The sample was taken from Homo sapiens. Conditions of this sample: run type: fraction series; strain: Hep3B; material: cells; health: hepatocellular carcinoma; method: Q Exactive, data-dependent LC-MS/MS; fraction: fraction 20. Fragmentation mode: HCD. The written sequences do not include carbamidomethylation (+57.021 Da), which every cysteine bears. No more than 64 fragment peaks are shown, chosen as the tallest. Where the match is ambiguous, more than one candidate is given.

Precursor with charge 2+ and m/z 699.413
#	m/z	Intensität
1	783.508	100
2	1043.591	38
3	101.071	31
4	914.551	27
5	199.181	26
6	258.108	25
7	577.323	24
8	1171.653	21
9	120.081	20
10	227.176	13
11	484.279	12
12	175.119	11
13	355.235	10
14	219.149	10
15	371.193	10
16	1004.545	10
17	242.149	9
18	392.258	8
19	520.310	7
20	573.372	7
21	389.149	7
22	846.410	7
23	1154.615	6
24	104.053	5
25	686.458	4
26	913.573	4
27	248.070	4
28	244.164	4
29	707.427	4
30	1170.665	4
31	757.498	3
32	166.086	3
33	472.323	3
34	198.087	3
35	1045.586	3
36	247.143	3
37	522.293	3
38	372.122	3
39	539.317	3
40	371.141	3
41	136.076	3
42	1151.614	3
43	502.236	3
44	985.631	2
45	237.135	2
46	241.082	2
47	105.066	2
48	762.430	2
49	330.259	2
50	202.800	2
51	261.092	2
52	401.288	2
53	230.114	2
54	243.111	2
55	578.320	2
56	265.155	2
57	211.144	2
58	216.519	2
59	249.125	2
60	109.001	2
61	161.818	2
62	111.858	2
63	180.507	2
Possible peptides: {"LLQEMPLTALLR": 0.99}
Chemical formula: C63H112N16O17S
Intensity explained: 76%
Protein match: RNA-binding protein RO60 (RO60, P10155)
Species: Homo sapiens
Observed mass: 1396.811 Da
Fragment ions:
  101.07 imm(Q)
  104.05 imm(M)
  175.12 y1
  199.18 a2
  211.14 int. PL
  227.18 b2
  230.11 int. QE-CO
  242.15 int. LQ
  258.11 int. QE
  261.09 int. EM
  355.24 b3
  371.14 int. QEM-H2O
  371.19 int. LQE
  389.15 int. QEM
  392.26 y7^2+
  401.29 y3
  472.32 y4
  484.28 b4
  502.24 int. LQEM
  573.37 y5
  577.32 y10-H2O^2+
  686.46 y6
  783.51 y7
  914.55 y8
  1043.59 y9
  1154.62 y10-NH3
  1171.65 y10